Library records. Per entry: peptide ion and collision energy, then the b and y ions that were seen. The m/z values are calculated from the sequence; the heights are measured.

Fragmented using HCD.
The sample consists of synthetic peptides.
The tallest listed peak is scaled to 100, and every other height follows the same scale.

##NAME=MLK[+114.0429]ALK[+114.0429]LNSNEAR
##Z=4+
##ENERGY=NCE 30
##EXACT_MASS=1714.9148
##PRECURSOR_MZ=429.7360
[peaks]
175.119 Th, 53 <y1>
244.138 Th, 10 <b3^2+>
245.132 Th, 38 <b2>
246.156 Th, 100 <y2>
375.199 Th, 81 <y3>
457.268 Th, 8 <b6^2+>
487.270 Th, 28 <b3>
489.242 Th, 61 <y4>
523.273 Th, 39 <y8^2+>
558.307 Th, 22 <b4>
576.274 Th, 90 <y5>
579.815 Th, 19 <y9^2+>
614.348 Th, 8 <b9^2+>
615.333 Th, 12 <y10^2+>
671.391 Th, 17 <b5>
690.317 Th, 99 <y6>
803.401 Th, 51 <y7>
//

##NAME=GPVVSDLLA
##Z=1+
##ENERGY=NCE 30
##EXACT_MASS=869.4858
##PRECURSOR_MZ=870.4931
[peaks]
155.081 Th, 31 <b2>
203.139 Th, 10 <y2>
254.150 Th, 100 <b3>
353.218 Th, 43 <b4>
440.250 Th, 25 <b5>
555.277 Th, 36 <b6>
668.361 Th, 61 <b7>
781.445 Th, 10 <b8>
//

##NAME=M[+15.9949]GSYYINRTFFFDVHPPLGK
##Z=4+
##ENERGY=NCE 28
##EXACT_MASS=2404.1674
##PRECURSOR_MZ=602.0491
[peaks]
147.113 Th, 5 <y1>
204.134 Th, 6 <y2>
205.064 Th, 29 <b2>
256.166 Th, 11 <y5^2+>
292.096 Th, 8 <b3>
324.695 Th, 18 <y6^2+>
374.229 Th, 43 <y7^2+>
414.271 Th, 9 <y4>
431.743 Th, 3 <y8^2+>
505.277 Th, 6 <y9^2+>
511.324 Th, 100 <y5>
520.949 Th, 1 <y13^3+>
551.753 Th, 1 <b9^2+>
558.963 Th, 15 <y14^3+>
578.811 Th, 9 <y10^2+>
596.658 Th, 22 <y15^3+>
632.291 Th, 1 <b15^3+>
648.383 Th, 10 <y6>
651.012 Th, 30 <y16^3+>
652.345 Th, 3 <y11^2+>
698.821 Th, 3 <b11^2+>
705.367 Th, 20 <y17^3+>
734.377 Th, 12 <y18^3+>
753.385 Th, 16 <y19^3+>
829.869 Th, 5 <b13^2+>
837.941 Th, 6 <y14^2+>
862.478 Th, 5 <y8>
879.403 Th, 2 <b14^2+>
894.483 Th, 7 <y15^2+>
976.015 Th, 8 <y16^2+>
1009.547 Th, 3 <y9>
1102.499 Th, 1 <b9>
1156.615 Th, 1 <y10>
1249.567 Th, 1 <b10>
//

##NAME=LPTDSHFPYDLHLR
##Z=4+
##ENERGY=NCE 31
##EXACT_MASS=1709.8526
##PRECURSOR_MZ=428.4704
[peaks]
175.119 Th, 21 <y1>
211.144 Th, 4 <b2>
213.135 Th, 35 <y3^2+>
269.677 Th, 37 <y4^2+>
288.203 Th, 28 <y2>
305.168 Th, 3 <y7^3+>
327.190 Th, 4 <y5^2+>
399.877 Th, 5 <y9^3+>
408.722 Th, 9 <y6^2+>
425.262 Th, 42 <y3>
428.888 Th, 6 <y10^3+>
457.248 Th, 79 <y7^2+>
467.230 Th, 4 <y11^3+>
500.913 Th, 12 <y12^3+>
533.263 Th, 8 <y13^3+>
538.346 Th, 46 <y4>
599.312 Th, 4 <y9^2+>
642.828 Th, 6 <y10^2+>
651.310 Th, 4 <b6>
653.373 Th, 55 <y5>
700.341 Th, 5 <y11^2+>
750.865 Th, 12 <y12^2+>
799.392 Th, 2 <y13^2+>
816.436 Th, 51 <y6>
913.489 Th, 100 <y7>
1060.557 Th, 15 <y8>
//

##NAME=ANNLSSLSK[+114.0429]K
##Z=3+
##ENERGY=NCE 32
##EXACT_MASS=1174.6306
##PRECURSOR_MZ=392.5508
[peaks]
147.113 Th, 21 <y1>
186.087 Th, 49 <b2>
300.130 Th, 25 <b3>
389.251 Th, 32 <y2>
413.214 Th, 7 <b4>
476.283 Th, 100 <y3>
589.367 Th, 31 <y4>
676.399 Th, 33 <y5>
763.431 Th, 56 <y6>
876.515 Th, 10 <y7>
//

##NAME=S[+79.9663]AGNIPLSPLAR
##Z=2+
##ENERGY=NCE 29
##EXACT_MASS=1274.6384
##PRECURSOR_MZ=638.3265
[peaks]
175.119 Th, 1 <y1>
239.043 Th, 1 <b2>
377.235 Th, 6 <y7^2+>
410.107 Th, 8 <b4>
433.777 Th, 1 <y8^2+>
456.293 Th, 5 <y4>
523.191 Th, 13 <b5>
543.325 Th, 6 <y5>
656.409 Th, 3 <y6>
753.462 Th, 100 <y7>
866.546 Th, 7 <y8>
980.589 Th, 5 <y9>
//

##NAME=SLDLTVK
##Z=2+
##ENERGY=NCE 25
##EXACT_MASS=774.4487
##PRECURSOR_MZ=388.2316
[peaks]
147.113 Th, 4 <y1>
201.123 Th, 23 <b2>
246.181 Th, 5 <y2>
316.150 Th, 4 <b3>
344.716 Th, 3 <y6^2+>
347.229 Th, 6 <y3>
429.234 Th, 1 <b4>
460.313 Th, 10 <y4>
575.340 Th, 100 <y5>
688.424 Th, 7 <y6>
//

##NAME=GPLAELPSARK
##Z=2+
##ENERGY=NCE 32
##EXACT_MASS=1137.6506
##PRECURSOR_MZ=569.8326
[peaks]
147.113 Th, 2 <y1>
155.081 Th, 43 <b2>
268.166 Th, 28 <b3>
279.672 Th, 1 <y5^2+>
303.214 Th, 2 <y2>
339.203 Th, 12 <b4>
436.253 Th, 5 <y8^2+>
461.283 Th, 3 <y4>
468.245 Th, 10 <b5>
492.795 Th, 1 <y9^2+>
541.322 Th, 11 <y10^2+>
558.336 Th, 100 <y5>
581.329 Th, 7 <b6>
671.420 Th, 47 <y6>
800.462 Th, 57 <y7>
871.500 Th, 61 <y8>
984.584 Th, 22 <y9>
//

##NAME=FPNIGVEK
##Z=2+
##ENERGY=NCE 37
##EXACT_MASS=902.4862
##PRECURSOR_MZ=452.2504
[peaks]
147.113 Th, 47 <y1>
245.128 Th, 16 <b2>
276.155 Th, 50 <y2>
359.171 Th, 12 <b3>
375.224 Th, 17 <y3>
378.716 Th, 48 <y7^2+>
432.245 Th, 100 <y4>
472.255 Th, 2 <b4>
529.277 Th, 3 <b5>
545.329 Th, 57 <y5>
628.345 Th, 3 <b6>
659.372 Th, 89 <y6>
756.425 Th, 40 <y7>
//

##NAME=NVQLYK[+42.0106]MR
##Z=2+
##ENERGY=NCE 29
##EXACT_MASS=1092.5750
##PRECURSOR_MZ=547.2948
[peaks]
175.119 Th, 6 <y1>
214.119 Th, 25 <b2>
306.159 Th, 11 <y2>
320.168 Th, 5 <y4^2+>
342.177 Th, 20 <b3>
440.739 Th, 3 <y6^2+>
455.261 Th, 4 <b4>
476.265 Th, 17 <y3>
490.273 Th, 2 <y7^2+>
639.328 Th, 49 <y4>
752.412 Th, 55 <y5>
880.471 Th, 100 <y6>
//

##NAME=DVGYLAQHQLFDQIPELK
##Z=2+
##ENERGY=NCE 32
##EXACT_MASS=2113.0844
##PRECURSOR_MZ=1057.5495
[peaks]
147.113 Th, 6 <y1>
215.103 Th, 6 <b2>
260.197 Th, 31 <y2>
272.124 Th, 13 <b3>
389.239 Th, 4 <y3>
435.187 Th, 12 <b4>
486.292 Th, 100 <y4>
548.271 Th, 7 <b5>
599.376 Th, 5 <y5>
619.309 Th, 6 <b6>
684.370 Th, 2 <y11^2+>
727.435 Th, 7 <y6>
747.367 Th, 2 <b7>
758.365 Th, 2 <b13^2+>
783.917 Th, 2 <y13^2+>
814.907 Th, 1 <b14^2+>
842.462 Th, 5 <y7>
884.426 Th, 10 <b8>
950.502 Th, 2 <y16^2+>
989.530 Th, 6 <y8>
1000.036 Th, 1 <y17^2+>
1012.485 Th, 12 <b9>
1102.614 Th, 5 <y9>
1125.569 Th, 12 <b10>
1230.673 Th, 5 <y10>
1272.637 Th, 5 <b11>
1367.732 Th, 9 <y11>
1387.664 Th, 11 <b12>
1495.790 Th, 3 <y12>
1515.723 Th, 14 <b13>
1566.828 Th, 4 <y13>
1628.807 Th, 15 <b14>
//

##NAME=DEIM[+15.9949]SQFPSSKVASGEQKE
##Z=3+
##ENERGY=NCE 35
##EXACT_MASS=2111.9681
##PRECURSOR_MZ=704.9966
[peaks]
148.060 Th, 24 <y1>
245.077 Th, 100 <b2>
276.155 Th, 31 <y2>
358.161 Th, 25 <b3>
404.214 Th, 8 <y3>
488.259 Th, 3 <y9^2+>
505.196 Th, 5 <b4>
531.775 Th, 2 <y10^2+>
533.257 Th, 2 <y4>
575.291 Th, 4 <y11^2+>
590.278 Th, 8 <y5>
592.228 Th, 2 <b5>
623.817 Th, 27 <y12^2+>
677.310 Th, 17 <y6>
697.352 Th, 16 <y13^2+>
748.347 Th, 21 <y7>
761.381 Th, 4 <y14^2+>
804.897 Th, 11 <y15^2+>
847.416 Th, 12 <y8>
878.415 Th, 9 <y16^2+>
975.511 Th, 3 <y9>
1062.543 Th, 4 <y10>
1149.575 Th, 4 <y11>
1246.627 Th, 23 <y12>
1393.696 Th, 3 <y13>
//

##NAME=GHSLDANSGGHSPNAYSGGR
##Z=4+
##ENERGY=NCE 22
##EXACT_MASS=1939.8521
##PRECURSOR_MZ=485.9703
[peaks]
175.119 Th, 1 <y1>
188.601 Th, 9 <y4^2+>
195.088 Th, 8 <b2>
232.140 Th, 2 <y2>
270.132 Th, 13 <y5^2+>
282.120 Th, 3 <b3>
289.162 Th, 23 <y3>
291.138 Th, 3 <b6^2+>
305.651 Th, 1 <y6^2+>
348.159 Th, 3 <b7^2+>
376.194 Th, 100 <y4>
391.675 Th, 5 <b8^2+>
395.204 Th, 2 <b4>
411.199 Th, 1 <y8^2+>
444.529 Th, 3 <b14^3+>
468.208 Th, 9 <b15^3+>
510.231 Th, 8 <b5>
539.257 Th, 23 <y5>
551.573 Th, 2 <b17^3+>
551.755 Th, 3 <y11^2+>
560.742 Th, 2 <b12^2+>
580.266 Th, 18 <y12^2+>
581.268 Th, 14 <b6>
610.294 Th, 5 <y6>
623.782 Th, 23 <y13^2+>
666.290 Th, 31 <b14^2+>
680.803 Th, 3 <y14^2+>
695.311 Th, 8 <b7>
701.808 Th, 61 <b15^2+>
783.340 Th, 4 <b16^2+>
821.390 Th, 3 <y8>
908.422 Th, 1 <y9>
//

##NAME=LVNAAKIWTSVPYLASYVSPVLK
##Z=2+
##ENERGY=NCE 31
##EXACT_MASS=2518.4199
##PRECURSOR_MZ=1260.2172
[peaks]
147.113 Th, 4 <y1>
213.160 Th, 8 <b2>
260.197 Th, 9 <y2>
327.203 Th, 23 <b3>
398.240 Th, 38 <b4>
456.318 Th, 52 <y4>
469.277 Th, 47 <b5>
543.350 Th, 42 <y5>
597.372 Th, 20 <b6>
642.419 Th, 15 <y6>
710.456 Th, 82 <b7>
805.482 Th, 12 <y7>
892.514 Th, 16 <y8>
896.535 Th, 21 <b8>
963.551 Th, 17 <y9>
997.583 Th, 13 <b9>
1026.082 Th, 6 <y18^2+>
1076.635 Th, 6 <y10>
1084.615 Th, 6 <b10>
1154.141 Th, 3 <y21^2+>
1183.683 Th, 25 <b11>
1336.751 Th, 100 <y12>
1435.820 Th, 11 <y13>
1522.852 Th, 22 <y14>
1623.899 Th, 26 <y15>
1809.979 Th, 31 <y16>
1923.063 Th, 12 <y17>
//